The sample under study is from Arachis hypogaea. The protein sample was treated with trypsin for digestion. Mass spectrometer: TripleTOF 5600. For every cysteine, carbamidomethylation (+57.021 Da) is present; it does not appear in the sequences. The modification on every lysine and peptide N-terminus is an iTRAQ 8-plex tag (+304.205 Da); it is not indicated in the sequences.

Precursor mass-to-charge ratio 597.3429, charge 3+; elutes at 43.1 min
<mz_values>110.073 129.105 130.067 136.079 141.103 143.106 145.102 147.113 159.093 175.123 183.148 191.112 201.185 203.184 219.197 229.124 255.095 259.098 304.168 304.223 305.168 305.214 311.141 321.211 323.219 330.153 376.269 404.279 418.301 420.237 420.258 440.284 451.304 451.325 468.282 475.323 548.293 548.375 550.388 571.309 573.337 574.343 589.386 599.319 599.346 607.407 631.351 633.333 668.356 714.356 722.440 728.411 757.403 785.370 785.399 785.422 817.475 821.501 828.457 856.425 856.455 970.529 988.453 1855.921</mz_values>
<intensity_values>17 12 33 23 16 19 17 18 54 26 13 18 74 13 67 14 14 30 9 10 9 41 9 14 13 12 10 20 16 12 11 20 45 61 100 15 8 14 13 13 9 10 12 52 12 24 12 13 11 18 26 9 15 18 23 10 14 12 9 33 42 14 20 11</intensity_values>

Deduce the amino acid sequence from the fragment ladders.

The precursor ion (m/z 597.3429, charge 3+) has a neutral mass of 1789.007 Da.

y series, reading in from the C-terminus, initial value water plus a proton (19.018):
y1 451.325: +432.307 = K(+304.21)
y2 550.388: +99.063 = V
y3 607.407: +57.019 = G
y4 722.440: +115.033 = D
y5 821.501: +99.061 = V
Going from the last y ion to the whole peptide (MH+): 968.51 = a stretch of undetermined residues

With a proton (1.007) as the starting point, the b ladder from the N-terminus reads:
b1 468.282: +467.275 = Y with the terminal +304.21
b2 599.319: +131.037 = M
b3 785.399: +186.080 = W
b4 856.425: +71.026 = A

Given the precursor mass, the b ion at 856.425 and the y ion at 821.501 break bonds that are 113.10 apart: L/I

The matching sequence is YMWAIVDGVK, which has a calculated mass of 1789.006 Da. Telling L from I takes more than these masses.

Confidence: 0.99
Annotated peaks: {"451.325": "y1 +K", "550.388": "y2 +V", "607.407": "y3 +G", "722.440": "y4 +D", "821.501": "y5 +V", "468.282": "b1 +Y", "599.319": "b2 +M", "785.399": "b3 +W", "856.425": "b4 +A", "440.284": "a1", "757.403": "a3", "159.093": "immonium W", "305.214": "cleaved tag"}